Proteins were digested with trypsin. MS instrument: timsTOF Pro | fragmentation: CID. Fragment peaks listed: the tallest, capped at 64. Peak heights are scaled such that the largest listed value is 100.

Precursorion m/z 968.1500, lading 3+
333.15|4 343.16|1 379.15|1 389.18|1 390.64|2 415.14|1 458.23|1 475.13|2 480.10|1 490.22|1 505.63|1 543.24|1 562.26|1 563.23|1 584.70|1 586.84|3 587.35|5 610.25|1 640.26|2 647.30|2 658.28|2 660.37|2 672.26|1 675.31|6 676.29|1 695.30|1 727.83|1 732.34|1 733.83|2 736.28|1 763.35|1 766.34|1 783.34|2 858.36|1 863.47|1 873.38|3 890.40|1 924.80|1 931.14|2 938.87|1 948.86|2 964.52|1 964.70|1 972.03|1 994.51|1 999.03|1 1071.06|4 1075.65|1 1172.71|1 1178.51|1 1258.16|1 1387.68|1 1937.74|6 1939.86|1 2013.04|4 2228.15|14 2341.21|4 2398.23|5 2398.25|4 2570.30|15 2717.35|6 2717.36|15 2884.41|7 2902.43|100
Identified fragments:
1075.65: y10
1172.71: y11 +P
586.84: y11^2
863.47: y16^2
2013.04: y19 +SAE
1071.06: y20^2 +Q
2228.15: y21 +S
2341.21: y22 +L
2398.25: y23 +G
2570.30: y25 +GD
2717.36: y26 +F
333.15: b3 +NAF
675.31: b7
890.40: b9 +SQ
658.28: b7-NH3
873.38: b9-NH3
2902.43: precursor
343.16: int. GDGL
587.35: y11^2 13C
Proposed peptides:
- NAFGDGLSQSAEGTFTFPADVTTVKTIK (confidence 90%)
Modified residues: none | Elemental formula: C129H200N32O44 | Theoretical neutral mass: 2901.4396 Da | Backbone bonds with an ion: 10 of 27 | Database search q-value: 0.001 | Order not shown by the fragments: N1-A2, G4-D5, S10-E12, G13-F17, A19-K28